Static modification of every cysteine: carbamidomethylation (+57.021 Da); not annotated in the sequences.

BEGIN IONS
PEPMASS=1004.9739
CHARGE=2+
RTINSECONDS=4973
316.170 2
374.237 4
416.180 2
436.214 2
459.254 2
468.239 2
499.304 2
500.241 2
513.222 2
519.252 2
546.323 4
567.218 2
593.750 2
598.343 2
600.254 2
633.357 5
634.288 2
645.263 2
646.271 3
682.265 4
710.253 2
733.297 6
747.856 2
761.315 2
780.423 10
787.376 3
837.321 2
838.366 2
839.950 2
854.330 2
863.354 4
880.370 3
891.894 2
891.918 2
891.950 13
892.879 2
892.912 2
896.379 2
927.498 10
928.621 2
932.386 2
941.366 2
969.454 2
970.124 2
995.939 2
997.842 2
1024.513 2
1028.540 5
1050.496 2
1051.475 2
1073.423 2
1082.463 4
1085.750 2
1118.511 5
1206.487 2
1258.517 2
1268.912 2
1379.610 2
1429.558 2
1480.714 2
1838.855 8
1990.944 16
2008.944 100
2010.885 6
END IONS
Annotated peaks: {"y4": 374.237, "y6": 546.323, "y7": 633.357, "y8": 780.423, "y9": 927.498, "y10": 1028.540, "y18": 1838.855, "y19(2+)": 969.454, "b7": 646.271, "b8": 733.297, "b9": 880.370, "b11": 1082.463, "b6-H2O": 513.222, "precursor": 2008.944}
Likeliest peptide: AVGSTDDSFTTFFSATGIGK, 0.99
PTMs: none
Chemical formula: C89H133N21O32
Theoretical neutral mass: 2007.9426 Da
Precursor mass error: -4.6 ppm
Matched intensity: 56%
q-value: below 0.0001
Observed mass: 2007.933 Da

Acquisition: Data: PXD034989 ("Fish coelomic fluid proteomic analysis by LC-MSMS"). Peptides were produced with trypsin as the protease. The spectra were recorded on timsTOF Pro.